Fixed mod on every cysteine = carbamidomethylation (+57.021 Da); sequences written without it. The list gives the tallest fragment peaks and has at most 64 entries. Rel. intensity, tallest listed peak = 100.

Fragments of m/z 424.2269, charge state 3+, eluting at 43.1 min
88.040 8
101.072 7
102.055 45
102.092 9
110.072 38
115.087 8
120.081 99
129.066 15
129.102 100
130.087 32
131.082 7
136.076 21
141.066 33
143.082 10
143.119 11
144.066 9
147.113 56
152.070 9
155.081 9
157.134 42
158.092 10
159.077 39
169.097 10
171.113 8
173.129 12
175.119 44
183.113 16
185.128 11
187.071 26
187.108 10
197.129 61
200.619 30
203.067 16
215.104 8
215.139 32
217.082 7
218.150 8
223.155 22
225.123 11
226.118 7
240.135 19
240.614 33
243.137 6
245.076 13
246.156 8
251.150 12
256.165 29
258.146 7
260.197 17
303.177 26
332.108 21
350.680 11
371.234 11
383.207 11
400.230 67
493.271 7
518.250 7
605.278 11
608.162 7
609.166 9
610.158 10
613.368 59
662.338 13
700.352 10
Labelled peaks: 175.119 y1 +R | 613.368 y5 | 371.234 y6²⁺ +K | 493.271 y8²⁺ +DE | 187.071 b2 +GE | 158.092 y1-NH3 | 159.077 a2 | 258.146 a3 | 88.040 immonium D | 102.055 immonium E
Interpretation: GEVDEKPEIVR, 0.90
Modifications: none
Chemical formula: C54H91N15O20
Calculated monoisotopic mass: 1269.6565 Da
Precursor mass error: +1.9 ppm
Explained intensity: 19%
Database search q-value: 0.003
Protein: Muscle M-line assembly protein unc-89 (unc-89, O01761)
Residues whose order the peaks leave open: G1-E2, D4-E5, P7-V10

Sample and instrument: The study covers Caenorhabditis elegans and Homo sapiens. Proteins were subjected to digestion with trypsin. Instrument: Q Exactive HF; fragmentation: HCD.